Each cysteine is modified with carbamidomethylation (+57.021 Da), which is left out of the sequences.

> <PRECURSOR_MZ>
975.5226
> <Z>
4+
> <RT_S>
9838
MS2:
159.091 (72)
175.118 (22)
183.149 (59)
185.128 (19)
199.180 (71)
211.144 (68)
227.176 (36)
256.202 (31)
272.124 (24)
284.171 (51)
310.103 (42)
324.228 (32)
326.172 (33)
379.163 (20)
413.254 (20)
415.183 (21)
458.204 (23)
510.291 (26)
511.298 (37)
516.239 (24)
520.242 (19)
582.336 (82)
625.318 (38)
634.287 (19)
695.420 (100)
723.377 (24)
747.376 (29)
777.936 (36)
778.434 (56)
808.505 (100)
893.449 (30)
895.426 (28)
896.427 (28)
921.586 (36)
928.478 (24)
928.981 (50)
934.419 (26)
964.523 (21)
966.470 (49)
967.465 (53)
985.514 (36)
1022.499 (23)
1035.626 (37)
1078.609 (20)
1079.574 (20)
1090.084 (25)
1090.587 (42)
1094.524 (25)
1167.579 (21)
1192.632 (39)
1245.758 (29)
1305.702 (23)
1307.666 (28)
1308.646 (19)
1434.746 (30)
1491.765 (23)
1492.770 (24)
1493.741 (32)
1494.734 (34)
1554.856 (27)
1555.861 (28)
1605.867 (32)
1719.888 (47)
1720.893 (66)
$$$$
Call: not identified
Precursor neutral mass: 3898.061 Da

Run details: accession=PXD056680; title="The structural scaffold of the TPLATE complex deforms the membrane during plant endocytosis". Source organism: Arabidopsis thaliana. The study determines the structure and flexibility of the plant TPLATE endocytic complex by integrative structural approaches including crosslinking mass spectrometry. Protein cleavage by trypsin.